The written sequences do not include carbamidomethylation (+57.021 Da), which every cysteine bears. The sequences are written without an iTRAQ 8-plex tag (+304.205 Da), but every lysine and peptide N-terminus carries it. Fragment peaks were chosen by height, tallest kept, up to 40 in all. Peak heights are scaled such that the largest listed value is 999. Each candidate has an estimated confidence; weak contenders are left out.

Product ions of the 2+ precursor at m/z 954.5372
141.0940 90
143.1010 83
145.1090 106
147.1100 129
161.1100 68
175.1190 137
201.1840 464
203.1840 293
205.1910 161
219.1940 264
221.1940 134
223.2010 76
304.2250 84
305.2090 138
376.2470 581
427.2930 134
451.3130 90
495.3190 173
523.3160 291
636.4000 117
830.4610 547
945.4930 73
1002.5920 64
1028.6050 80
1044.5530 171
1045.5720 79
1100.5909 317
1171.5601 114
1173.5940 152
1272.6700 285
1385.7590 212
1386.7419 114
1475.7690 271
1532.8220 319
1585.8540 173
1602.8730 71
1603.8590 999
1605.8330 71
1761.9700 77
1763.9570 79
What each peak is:
376.2470  b1+
1532.8220  y11+
1100.5909  b7+
523.3160  b2+
1272.6700  y9+
1385.7590  y10+
495.3190  a2+
1044.5530  y7+
1173.5940  y8+
305.2090  cleaved tag
636.4000  b3+
451.3130  y1+
945.4930  y6+
Best match: AFIVEVDNVGSK and a sodium ion in place of a proton (+21.982 Da), position not fixed by the fragments
How sure: fairly confident
Competing matches: n/a

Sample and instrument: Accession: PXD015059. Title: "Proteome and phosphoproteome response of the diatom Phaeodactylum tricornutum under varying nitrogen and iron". Species of origin: Phaeodactylum tricornutum. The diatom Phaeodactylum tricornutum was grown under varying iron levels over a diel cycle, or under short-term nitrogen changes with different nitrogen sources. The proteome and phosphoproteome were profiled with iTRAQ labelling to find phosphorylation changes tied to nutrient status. The sample: material: cells. The digestion used trypsin. Acquired on LTQ Orbitrap Velos.